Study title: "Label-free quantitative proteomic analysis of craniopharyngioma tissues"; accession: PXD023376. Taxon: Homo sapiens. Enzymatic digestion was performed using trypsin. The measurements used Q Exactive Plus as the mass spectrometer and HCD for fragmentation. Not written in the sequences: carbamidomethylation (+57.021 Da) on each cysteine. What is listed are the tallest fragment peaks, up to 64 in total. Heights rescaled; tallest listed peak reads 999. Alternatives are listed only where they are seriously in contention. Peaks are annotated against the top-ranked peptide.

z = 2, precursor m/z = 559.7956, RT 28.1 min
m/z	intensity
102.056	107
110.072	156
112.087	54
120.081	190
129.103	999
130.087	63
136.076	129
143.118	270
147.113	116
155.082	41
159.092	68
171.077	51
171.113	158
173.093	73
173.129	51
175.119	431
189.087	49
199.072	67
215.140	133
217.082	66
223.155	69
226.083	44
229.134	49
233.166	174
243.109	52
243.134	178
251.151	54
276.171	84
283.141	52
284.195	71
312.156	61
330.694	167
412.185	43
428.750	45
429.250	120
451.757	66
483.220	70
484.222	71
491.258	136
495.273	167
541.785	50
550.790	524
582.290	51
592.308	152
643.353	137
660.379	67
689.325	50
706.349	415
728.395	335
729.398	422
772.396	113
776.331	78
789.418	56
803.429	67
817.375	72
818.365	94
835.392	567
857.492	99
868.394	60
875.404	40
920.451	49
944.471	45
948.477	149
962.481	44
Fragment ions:
  175.119 y1 +R
  491.258 y4 +STQ
  592.308 y5 +T
  706.349 y6 +N
  835.392 y7 +E
  948.477 y8 +I
  171.113 b2 +GL
  284.195 b3 +I
  944.471 b9
  689.325 y6-17
  817.375 y7-18
  818.365 y7-17
  143.118 a2
  550.790 prec-18^2
  102.056 imm E
  112.087 imm R-17
Proposed peptide: GLIENTSTQR
Confidence in the match: 0.99
Mods: none
Theoretical neutral mass: 1117.5728 Da
Mass error: +3.5 ppm
Share of listed intensity explained: 38%
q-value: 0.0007
Source protein: Envoplakin (EVPL, Q92817)
Position in protein: 1886-1895
Neutral mass: 1117.577 Da